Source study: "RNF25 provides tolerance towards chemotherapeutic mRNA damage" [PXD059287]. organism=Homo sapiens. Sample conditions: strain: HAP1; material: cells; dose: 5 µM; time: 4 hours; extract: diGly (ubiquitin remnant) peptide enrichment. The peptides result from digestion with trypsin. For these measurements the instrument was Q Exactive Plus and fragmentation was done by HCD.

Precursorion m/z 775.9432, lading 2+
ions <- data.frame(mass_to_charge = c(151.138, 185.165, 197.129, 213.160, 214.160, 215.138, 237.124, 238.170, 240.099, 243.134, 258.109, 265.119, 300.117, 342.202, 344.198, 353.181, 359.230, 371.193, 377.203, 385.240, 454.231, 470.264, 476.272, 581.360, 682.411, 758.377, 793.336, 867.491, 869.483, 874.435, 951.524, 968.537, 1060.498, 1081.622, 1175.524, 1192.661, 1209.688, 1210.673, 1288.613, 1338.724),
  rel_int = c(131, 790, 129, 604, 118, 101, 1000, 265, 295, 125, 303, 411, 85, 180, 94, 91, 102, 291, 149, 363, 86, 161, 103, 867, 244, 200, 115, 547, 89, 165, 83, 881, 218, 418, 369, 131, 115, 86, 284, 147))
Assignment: VLEQLTGQTPVFSK(+4.03)
Confidence: firm
Could also be: none in contention
Modified residues: a SILAC label on K14 | Molecular formula: C70H111[2H]4N17O22 | Monoisotopic mass: 1549.8654 Da | Precursor mass error: +4.2 ppm | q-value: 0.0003 | From protein: Large ribosomal subunit protein uL5 (RPL11, P62913) | Location: 39-52 | Organism: Homo sapiens | Precursor neutral mass: 1549.872 Da | Order taken from the database: V1-L2, G7-Q8, P10-V11
Annotation: y1+ +K(+4.03) = 151.138; y2+ +S = 238.170; y3+ +F = 385.240; y5+ +PV = 581.360; y6+ +T = 682.411; y8+ +GQ = 867.491; y9+ +T = 968.537; y10+ +L = 1081.622; y11+ +Q = 1209.688; y12+ +E = 1338.724; b2+ +VL = 213.160; b3+ +E = 342.202; b4+ +Q = 470.264; b8+ = 869.483; y9-NH3+ = 951.524; y11-NH3+ = 1192.661; a2+ = 185.165; int(PV) = 197.129; int(LT) = 215.138; int(EQ-H2O) = 240.099; int(LE) = 243.134; int(EQ) = 258.109; int(PVF) = 344.198; int(LEQ-H2O) = 353.181; int(LEQ) = 371.193